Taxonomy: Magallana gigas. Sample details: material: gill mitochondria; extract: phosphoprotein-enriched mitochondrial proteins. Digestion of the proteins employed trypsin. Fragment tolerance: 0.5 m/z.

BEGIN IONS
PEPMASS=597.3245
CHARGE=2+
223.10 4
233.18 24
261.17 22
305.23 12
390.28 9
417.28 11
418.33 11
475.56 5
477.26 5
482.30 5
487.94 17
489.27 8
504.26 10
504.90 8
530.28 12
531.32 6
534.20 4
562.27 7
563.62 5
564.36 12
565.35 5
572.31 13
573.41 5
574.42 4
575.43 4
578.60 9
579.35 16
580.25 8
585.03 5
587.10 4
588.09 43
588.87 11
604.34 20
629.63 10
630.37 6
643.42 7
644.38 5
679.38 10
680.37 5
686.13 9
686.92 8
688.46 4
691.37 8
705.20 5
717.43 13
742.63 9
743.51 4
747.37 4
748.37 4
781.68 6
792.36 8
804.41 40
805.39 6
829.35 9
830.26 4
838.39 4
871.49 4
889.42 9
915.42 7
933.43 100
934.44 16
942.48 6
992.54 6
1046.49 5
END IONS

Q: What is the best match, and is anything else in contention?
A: FLESLDALSAK (99%)

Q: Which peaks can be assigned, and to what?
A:
233.18,a2
261.17,b2
305.23,y3
390.28,b3
418.33,y4
477.26,b4
489.27,y5
572.31,b5-H2O
573.41,b5-H2O isotope
588.09,parent-H2O++
604.34,y6
717.43,y7
748.37,a7
804.41,y8
805.39,y8 isotope
871.49,b8-H2O
889.42,b8
915.42,y9-H2O
933.43,y9
934.44,y9 isotope

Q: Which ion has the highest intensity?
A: At m/z 933.43 the ion is y9, which denotes the last 9 residues (ESLDALSAK), charge 1+.

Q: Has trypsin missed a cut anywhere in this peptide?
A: The peptide contains none.